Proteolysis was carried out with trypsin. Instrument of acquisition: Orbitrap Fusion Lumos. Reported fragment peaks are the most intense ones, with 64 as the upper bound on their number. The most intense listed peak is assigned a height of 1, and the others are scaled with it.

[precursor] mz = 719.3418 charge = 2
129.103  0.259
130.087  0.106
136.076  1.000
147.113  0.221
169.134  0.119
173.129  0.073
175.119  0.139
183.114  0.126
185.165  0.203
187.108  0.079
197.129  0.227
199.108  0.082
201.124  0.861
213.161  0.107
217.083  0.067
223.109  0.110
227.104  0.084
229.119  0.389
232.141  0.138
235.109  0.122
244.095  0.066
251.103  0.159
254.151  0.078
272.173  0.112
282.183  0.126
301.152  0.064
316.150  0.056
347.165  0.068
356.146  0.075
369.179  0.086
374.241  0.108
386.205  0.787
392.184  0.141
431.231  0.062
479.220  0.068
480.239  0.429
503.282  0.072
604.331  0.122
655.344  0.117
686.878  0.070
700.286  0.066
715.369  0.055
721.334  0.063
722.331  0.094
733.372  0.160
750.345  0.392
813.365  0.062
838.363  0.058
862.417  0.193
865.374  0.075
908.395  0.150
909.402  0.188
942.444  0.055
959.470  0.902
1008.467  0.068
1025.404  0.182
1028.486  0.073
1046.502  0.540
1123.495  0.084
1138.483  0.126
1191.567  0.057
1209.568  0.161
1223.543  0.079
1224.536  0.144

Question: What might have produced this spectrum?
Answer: DLYSPEETENLK
Posterior probability: 99%

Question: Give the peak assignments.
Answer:
  136.076 imm(Y)
  959.470 y8
  201.124 a2
  1046.502 y9
  480.239 y8^2
  229.119 b2
  129.103 y1-H2O
  147.113 y1
  862.417 y7
  1209.568 y10
  733.372 y6
  251.103 YS internal
  392.184 b3
  604.331 y5
  223.109 YS-CO internal
  374.241 y3
  130.087 y1-NH3
  227.104 PE internal
  199.108 PE-CO internal
  356.146 PEE internal
  1028.486 y9-H2O
  503.282 y4
  479.220 b4
  244.095 EN internal
  700.286 PEETEN internal
  1191.567 y10-H2O
  942.444 y8-NH3
  715.369 y6-H2O

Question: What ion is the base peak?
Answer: mz=136.076; ion=imm(Y); description=the immonium ion of tyrosine